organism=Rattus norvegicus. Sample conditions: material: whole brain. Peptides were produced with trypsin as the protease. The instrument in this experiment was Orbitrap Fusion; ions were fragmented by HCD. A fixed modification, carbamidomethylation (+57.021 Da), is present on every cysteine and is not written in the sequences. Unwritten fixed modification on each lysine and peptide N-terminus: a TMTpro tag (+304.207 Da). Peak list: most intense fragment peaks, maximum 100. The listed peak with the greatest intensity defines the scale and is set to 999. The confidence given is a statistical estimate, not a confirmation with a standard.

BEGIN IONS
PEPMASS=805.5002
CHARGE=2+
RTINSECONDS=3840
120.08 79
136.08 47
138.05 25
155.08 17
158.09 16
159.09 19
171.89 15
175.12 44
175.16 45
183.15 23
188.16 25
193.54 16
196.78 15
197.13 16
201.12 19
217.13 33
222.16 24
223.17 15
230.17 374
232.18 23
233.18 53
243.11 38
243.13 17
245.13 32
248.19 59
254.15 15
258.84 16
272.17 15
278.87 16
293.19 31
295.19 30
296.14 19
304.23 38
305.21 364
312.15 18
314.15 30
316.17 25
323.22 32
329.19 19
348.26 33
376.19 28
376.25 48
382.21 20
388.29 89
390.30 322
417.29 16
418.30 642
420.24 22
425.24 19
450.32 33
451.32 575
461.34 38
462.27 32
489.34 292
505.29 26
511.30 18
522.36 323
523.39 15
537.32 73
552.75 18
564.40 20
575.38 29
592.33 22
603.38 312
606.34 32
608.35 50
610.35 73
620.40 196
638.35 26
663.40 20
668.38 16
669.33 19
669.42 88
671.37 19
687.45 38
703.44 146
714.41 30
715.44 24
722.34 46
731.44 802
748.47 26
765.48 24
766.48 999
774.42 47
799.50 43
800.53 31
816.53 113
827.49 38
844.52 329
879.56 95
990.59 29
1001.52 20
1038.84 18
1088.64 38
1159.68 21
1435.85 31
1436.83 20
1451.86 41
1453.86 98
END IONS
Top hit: LANQLPFAK
Estimated confidence: high
Other possibilities: -
Modifications: only the fixed ones
Chemical formula: C63[13C]14H126N14[15N]4O18
Calculated mass: 1608.9849 Da
Precursor mass error: +0.6 ppm
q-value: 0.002
Neutral mass: 1608.986 Da
Residues the ladder does not order: none
Labelled peaks: y1 at 451.32; y2 at 522.36; y3 at 669.42; y4 at 766.48; y5 at 879.56; b1 at 418.30; b2 at 489.34; b3 at 603.38; b4 at 731.44; b5 at 844.52; b7 at 1088.64; b8 at 1159.68; y4-H2O at 748.47; y6-NH3 at 990.59; b4-NH3 at 714.41; b5-NH3 at 827.49; a1 at 390.30; a2 at 461.34; a3 at 575.38; a4 at 703.44; a5 at 816.53; internal PF-CO at 217.13; internal NQ at 243.11; internal PF at 245.13; internal ANQ at 314.15; internal PFA at 316.17; immonium F at 120.08; whole tag at 305.21